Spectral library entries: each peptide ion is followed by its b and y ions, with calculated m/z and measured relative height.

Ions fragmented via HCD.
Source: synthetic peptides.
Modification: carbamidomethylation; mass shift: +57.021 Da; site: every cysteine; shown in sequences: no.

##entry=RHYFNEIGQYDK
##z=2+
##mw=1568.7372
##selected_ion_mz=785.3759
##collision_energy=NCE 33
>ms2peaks
1. {147.113, 420} [y1+]
2. {262.140, 610} [y2+]
3. {294.167, 180} [b2+]
4. {424.196, 420} [b6++]
5. {425.203, 560} [y3+]
6. {457.231, 130} [b3+]
7. {480.738, 170} [b7++]
8. {509.249, 120} [b8++]
9. {553.262, 50} [y4+]
10. {573.278, 110} [b9++]
11. {604.299, 150} [b4+]
12. {610.283, 520} [y5+]
13. {654.810, 70} [b10++]
14. {707.325, 50} [y11++]
15. {712.323, 90} [b11++]
16. {718.342, 170} [b5+]
17. {723.367, 200} [y6+]
18. {847.385, 1000} [b6+]
19. {852.410, 50} [y7+]
20. {960.469, 550} [b7+]
21. {966.453, 80} [y8+]
22. {1017.490, 460} [b8+]
23. {1113.521, 90} [y9+]
24. {1145.549, 650} [b9+]
25. {1276.584, 80} [y10+]
26. {1308.612, 180} [b10+]
27. {1413.643, 60} [y11+]
28. {1423.639, 350} [b11+]

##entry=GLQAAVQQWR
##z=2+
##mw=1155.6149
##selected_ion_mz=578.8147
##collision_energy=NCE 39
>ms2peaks
1. {171.113, 370} [b2+]
2. {175.119, 450} [y1+]
3. {299.171, 400} [b3+]
4. {361.198, 260} [y2+]
5. {370.208, 160} [b4+]
6. {441.246, 50} [b5+]
7. {489.257, 250} [y3+]
8. {617.315, 610} [y4+]
9. {716.384, 720} [y5+]
10. {787.421, 970} [y6+]
11. {858.458, 1000} [y7+]
12. {986.517, 210} [y8+]

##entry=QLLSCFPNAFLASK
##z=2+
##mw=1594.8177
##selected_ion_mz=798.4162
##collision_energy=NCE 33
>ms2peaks
1. {147.113, 110} [y1+]
2. {234.145, 230} [y2+]
3. {242.150, 450} [b2+]
4. {305.182, 250} [y3+]
5. {355.234, 310} [b3+]
6. {418.266, 200} [y4+]
7. {442.266, 50} [b4+]
8. {497.771, 20} [y9++]
9. {565.334, 180} [y5+]
10. {636.372, 100} [y6+]
11. {749.365, 20} [b6+]
12. {750.414, 60} [y7+]
13. {847.467, 1000} [y8+]
14. {994.536, 320} [y9+]
15. {1154.566, 180} [y10+]
16. {1241.598, 400} [y11+]
17. {1354.682, 250} [y12+]
18. {1362.688, 20} [b12+]
19. {1467.766, 10} [y13+]

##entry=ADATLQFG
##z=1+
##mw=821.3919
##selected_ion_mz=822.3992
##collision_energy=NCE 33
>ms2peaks
1. {187.071, 326} [b2+]
2. {223.108, 109} [y2+]
3. {258.108, 424} [b3+]
4. {351.166, 457} [y3+]
5. {359.156, 1000} [b4+]
6. {464.250, 130} [y4+]
7. {472.240, 717} [b5+]
8. {600.299, 391} [b6+]
9. {747.367, 228} [b7+]

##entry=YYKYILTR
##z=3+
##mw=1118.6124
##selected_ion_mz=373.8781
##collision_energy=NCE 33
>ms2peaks
1. {175.119, 1000} [y1+]
2. {276.167, 410} [y2+]
3. {327.134, 40} [b2+]
4. {389.251, 650} [y3+]
5. {455.229, 90} [b3+]
6. {502.335, 300} [y4+]
7. {618.292, 150} [b4+]
8. {665.398, 730} [y5+]
9. {793.493, 50} [y6+]

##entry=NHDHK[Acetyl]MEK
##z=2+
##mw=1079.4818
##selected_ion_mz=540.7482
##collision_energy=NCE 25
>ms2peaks
1. {147.113, 340} [y1+]
2. {252.109, 800} [b2+]
3. {276.155, 110} [y2+]
4. {367.136, 230} [b3+]
5. {407.196, 80} [y3+]
6. {467.695, 250} [b7++]
7. {483.727, 910} [y7++]
8. {577.301, 90} [y4+]
9. {714.360, 440} [y5+]
10. {805.341, 250} [b6+]
11. {829.387, 1000} [y6+]
12. {934.384, 420} [b7+]

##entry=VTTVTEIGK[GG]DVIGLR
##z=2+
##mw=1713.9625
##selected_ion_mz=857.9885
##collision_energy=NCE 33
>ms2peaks
1. {175.119, 150} [y1+]
2. {201.123, 180} [b2+]
3. {302.171, 100} [b3+]
4. {345.224, 190} [y3+]
5. {458.309, 90} [y4+]
6. {557.377, 150} [y5+]
7. {631.330, 50} [b6+]
8. {672.404, 190} [y6+]
9. {914.542, 110} [y7+]
10. {971.563, 1000} [y8+]
11. {1084.647, 520} [y9+]
12. {1213.690, 380} [y10+]
13. {1314.738, 730} [y11+]
14. {1413.806, 110} [y12+]

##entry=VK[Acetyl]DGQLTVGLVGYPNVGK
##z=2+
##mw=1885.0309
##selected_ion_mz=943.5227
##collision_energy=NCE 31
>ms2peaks
1. {147.113, 10} [y1+]
2. {204.134, 90} [y2+]
3. {270.181, 300} [b2+]
4. {303.203, 60} [y3+]
5. {385.208, 140} [b3+]
6. {417.246, 40} [y4+]
7. {442.230, 20} [b4+]
8. {514.298, 1000} [y5+]
9. {570.288, 90} [b5+]
10. {677.362, 90} [y6+]
11. {683.372, 60} [b6+]
12. {734.383, 390} [y7+]
13. {784.420, 50} [b7+]
14. {833.452, 180} [y8+]
15. {883.488, 30} [b8+]
16. {940.510, 40} [b9+]
17. {946.536, 50} [y9+]
18. {1003.557, 380} [y10+]
19. {1102.625, 180} [y11+]
20. {1203.673, 250} [y12+]
21. {1316.757, 140} [y13+]
22. {1501.837, 50} [y15+]
23. {1616.864, 100} [y16+]

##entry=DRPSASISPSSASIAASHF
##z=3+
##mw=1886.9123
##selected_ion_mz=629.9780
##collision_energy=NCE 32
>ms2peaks
1. {166.086, 910} [y1+]
2. {272.135, 110} [b2+]
3. {303.145, 280} [y2+]
4. {390.177, 190} [y3+]
5. {407.706, 230} [b8++]
6. {461.214, 180} [y4+]
7. {532.251, 450} [y5+]
8. {537.764, 210} [y11++]
9. {614.289, 440} [b6+]
10. {645.336, 150} [y6+]
11. {714.360, 100} [b15++]
12. {727.373, 580} [b7+]
13. {732.367, 290} [y7+]
14. {803.405, 110} [y8+]
15. {814.405, 1000} [b8+]
16. {890.437, 230} [y9+]
17. {977.469, 170} [y10+]
18. {998.490, 90} [b10+]
19. {1074.521, 180} [y11+]

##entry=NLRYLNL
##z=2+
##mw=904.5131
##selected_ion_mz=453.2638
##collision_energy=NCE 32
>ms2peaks
1. {132.102, 470} [y1+]
2. {228.134, 160} [b2+]
3. {246.145, 170} [y2+]
4. {274.153, 20} [b4++]
5. {330.695, 80} [b5++]
6. {384.235, 370} [b3+]
7. {396.242, 30} [y6++]
8. {547.299, 580} [b4+]
9. {660.383, 800} [b5+]
10. {678.393, 520} [y5+]
11. {774.426, 1000} [b6+]
12. {791.477, 100} [y6+]

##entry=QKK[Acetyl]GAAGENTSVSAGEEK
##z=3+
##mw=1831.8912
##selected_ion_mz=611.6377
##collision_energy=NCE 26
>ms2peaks
1. {147.113, 20} [y1+]
2. {276.155, 100} [y2+]
3. {406.717, 100} [b8++]
4. {427.266, 40} [b3+]
5. {454.222, 20} [y9++]
6. {462.219, 180} [y4+]
7. {463.738, 210} [b9++]
8. {511.243, 40} [y10++]
9. {514.262, 200} [b10++]
10. {533.257, 200} [y5+]
11. {557.778, 100} [b11++]
12. {607.312, 40} [b12++]
13. {620.289, 980} [y6+]
14. {650.828, 20} [b13++]
15. {683.383, 30} [b7+]
16. {719.357, 640} [y7+]
17. {788.876, 30} [y16++]
18. {806.389, 1000} [y8+]
19. {812.426, 110} [b8+]
20. {907.437, 340} [y9+]
21. {1021.480, 190} [y10+]
22. {1207.544, 30} [y12+]

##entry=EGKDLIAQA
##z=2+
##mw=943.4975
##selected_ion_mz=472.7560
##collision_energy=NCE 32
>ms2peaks
1. {218.114, 596} [y2+]
2. {289.151, 308} [y3+]
3. {315.166, 96} [b3+]
4. {364.203, 58} [b7++]
5. {430.193, 327} [b4+]
6. {543.277, 827} [b5+]
7. {656.361, 1000} [b6+]
8. {727.398, 827} [b7+]

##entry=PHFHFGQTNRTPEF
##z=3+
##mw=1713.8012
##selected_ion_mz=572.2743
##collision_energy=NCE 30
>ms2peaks
1. {166.086, 1000} [y1+]
2. {235.119, 553} [b2+]
3. {260.127, 106} [b4++]
4. {333.661, 94} [b5++]
5. {362.172, 129} [b6++]
6. {382.187, 106} [b3+]
7. {392.182, 188} [y3+]
8. {426.201, 271} [b7++]
9. {432.714, 35} [y7++]
10. {493.229, 47} [y4+]
11. {519.246, 329} [b4+]
12. {598.788, 35} [y10++]
13. {611.797, 106} [b10++]
14. {649.330, 94} [y5+]
15. {662.321, 247} [b11++]
16. {666.315, 47} [b5+]
17. {667.318, 129} [y11++]
18. {723.336, 82} [b6+]
19. {740.852, 165} [y12++]
20. {763.373, 224} [y6+]
21. {775.368, 659} [b13++]
22. {809.381, 247} [y13++]
23. {851.395, 47} [b7+]
24. {864.421, 329} [y7+]
25. {992.480, 59} [y8+]
26. {1049.501, 165} [y9+]
27. {1196.569, 71} [y10+]
28. {1333.628, 35} [y11+]